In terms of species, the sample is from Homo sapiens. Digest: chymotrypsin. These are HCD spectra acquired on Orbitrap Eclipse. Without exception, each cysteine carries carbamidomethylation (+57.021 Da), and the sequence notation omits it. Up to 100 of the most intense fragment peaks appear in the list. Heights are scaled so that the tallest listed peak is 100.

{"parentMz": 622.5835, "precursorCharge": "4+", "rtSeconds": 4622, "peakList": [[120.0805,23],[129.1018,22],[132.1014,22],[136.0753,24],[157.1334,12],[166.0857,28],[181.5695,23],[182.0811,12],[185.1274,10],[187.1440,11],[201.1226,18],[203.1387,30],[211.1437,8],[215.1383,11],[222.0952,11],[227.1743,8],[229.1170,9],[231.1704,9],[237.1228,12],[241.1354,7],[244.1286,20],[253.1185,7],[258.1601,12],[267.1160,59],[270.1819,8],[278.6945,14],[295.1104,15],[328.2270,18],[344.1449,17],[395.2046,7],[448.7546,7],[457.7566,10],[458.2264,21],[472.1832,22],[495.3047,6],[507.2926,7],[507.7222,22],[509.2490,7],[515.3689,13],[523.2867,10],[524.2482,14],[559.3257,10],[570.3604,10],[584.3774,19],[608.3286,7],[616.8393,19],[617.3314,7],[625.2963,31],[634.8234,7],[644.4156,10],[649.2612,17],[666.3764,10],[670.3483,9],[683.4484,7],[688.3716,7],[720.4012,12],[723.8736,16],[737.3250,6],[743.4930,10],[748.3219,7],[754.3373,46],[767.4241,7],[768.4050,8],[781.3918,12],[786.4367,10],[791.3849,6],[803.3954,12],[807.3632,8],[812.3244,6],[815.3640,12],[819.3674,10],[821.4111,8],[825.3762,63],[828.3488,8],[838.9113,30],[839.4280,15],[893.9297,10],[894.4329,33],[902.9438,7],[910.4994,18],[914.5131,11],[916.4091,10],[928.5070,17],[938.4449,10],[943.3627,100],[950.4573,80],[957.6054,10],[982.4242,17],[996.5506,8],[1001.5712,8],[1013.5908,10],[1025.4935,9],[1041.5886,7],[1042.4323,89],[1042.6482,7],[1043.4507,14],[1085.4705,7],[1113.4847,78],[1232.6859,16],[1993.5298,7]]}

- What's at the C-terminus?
  The residue is leucine or isoleucine (L/I).

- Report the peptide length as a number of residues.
  Residue count: 21.

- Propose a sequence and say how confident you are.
  - KKDVIVQDDDVDCTLVEKRVL (confidence 99%)

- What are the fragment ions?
  129.1018: b2^2 | 132.1014: y1 | 231.1704: y2 | 515.3689: y4 | 559.3257: y9^2 | 584.3774: b5 | 608.3286: y10-17^2 | 616.8393: y10^2 | 644.4156: y5 | 666.3764: y11^2 | 683.4484: b6 | 723.8736: y12^2 | 781.3918: y13^2 | 807.3632: b14-18^2 | 838.9113: y14^2 | 893.9297: y15-18^2 | 894.4329: y15-17^2 | 902.9438: y15^2 | 957.6054: y8 | 1232.6859: y10
Probable second peptide in the scan: ALKQSLEASLAETEGRY, charge 3, m/z 622.66; its peaks: 182.0811: y1 | 185.1274: b2 | 395.2046: y3 | 524.2482: y4 | 625.2963: y5 | 754.3373: y6 | 825.3762: y7 | 928.5070: b9 | 1025.4935: y9